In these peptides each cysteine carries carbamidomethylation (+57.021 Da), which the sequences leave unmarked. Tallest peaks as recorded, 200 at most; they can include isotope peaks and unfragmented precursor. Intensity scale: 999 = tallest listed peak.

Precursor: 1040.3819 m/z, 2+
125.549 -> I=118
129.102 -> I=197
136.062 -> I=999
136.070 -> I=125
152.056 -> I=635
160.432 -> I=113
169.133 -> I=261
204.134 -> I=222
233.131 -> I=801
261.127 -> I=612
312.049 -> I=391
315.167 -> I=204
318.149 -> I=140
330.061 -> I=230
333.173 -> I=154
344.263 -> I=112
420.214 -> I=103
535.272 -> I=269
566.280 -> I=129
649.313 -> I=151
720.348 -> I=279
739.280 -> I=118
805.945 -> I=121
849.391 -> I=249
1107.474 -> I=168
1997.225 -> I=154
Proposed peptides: {"M(+15.99)LGEDS(+79.97)DEEEEANTTEGK": "very high"}
Molecular formula: C77H123N20O43PS | Cleavages seen: 9 of 17 | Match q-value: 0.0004 | Measured neutral mass: 2078.749 Da
Explained peaks:
| m/z | ion |
|---|---|
| 129.102 | y1-H2O+ |
| 204.134 | y2+ |
| 233.131 | a2+ |
| 261.127 | b2+ |
| 315.167 | y3-H2O+ |
| 318.149 | b3+ |
| 333.173 | y3+ |
| 535.272 | y5+ |
| 649.313 | y6+ |
| 720.348 | y7+ |
| 849.391 | y8+ |
| 1107.474 | y10+ |

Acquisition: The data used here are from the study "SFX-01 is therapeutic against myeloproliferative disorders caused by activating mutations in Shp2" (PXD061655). Taxonomy: Mus musculus. Experimental condition: material: CD11b+ myeloid bone marrow cells; genotype: Ptpn11 D61G heterozygous; time: 2 h; medium: serum-free medium; extract: TiO2-enriched phosphopeptides. The peptides come from proteins digested with trypsin. Spectra were acquired on Q Exactive.